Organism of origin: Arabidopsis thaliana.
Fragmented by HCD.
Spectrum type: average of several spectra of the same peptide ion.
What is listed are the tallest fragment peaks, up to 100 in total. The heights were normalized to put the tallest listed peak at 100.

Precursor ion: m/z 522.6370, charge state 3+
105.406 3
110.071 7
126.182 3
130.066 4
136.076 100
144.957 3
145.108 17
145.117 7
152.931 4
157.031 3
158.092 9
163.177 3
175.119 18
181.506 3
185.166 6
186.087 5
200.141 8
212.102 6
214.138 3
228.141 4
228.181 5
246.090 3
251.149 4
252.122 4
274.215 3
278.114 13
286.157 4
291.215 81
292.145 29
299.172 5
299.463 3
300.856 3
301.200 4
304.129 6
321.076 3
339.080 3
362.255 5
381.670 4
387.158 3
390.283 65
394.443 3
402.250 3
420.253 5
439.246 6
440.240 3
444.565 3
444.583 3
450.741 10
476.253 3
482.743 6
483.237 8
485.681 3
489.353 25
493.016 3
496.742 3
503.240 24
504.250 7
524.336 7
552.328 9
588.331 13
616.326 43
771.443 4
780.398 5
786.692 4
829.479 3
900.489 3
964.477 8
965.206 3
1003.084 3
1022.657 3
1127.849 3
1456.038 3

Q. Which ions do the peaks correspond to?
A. y1 = 291.215 | y2 = 390.283 | y3 = 489.353 | b1 = 292.145 | b3 = 503.240 | b4 = 616.326 | b7 = 964.477 | b3-CH4SO = 439.246 | b4-CH4SO = 552.328 | a4 = 588.331 | internal NA-CO = 158.092 | internal NA = 186.087 | internal PN = 212.102 | internal YN = 278.114 | internal NAL = 299.172 | imm Y = 136.076 | whole tag = 145.108 | b3 iso1 = 504.250

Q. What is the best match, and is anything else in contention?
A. (+144.10)-M(+15.99)PNIYNALVVK(+144.10), near certain, 99%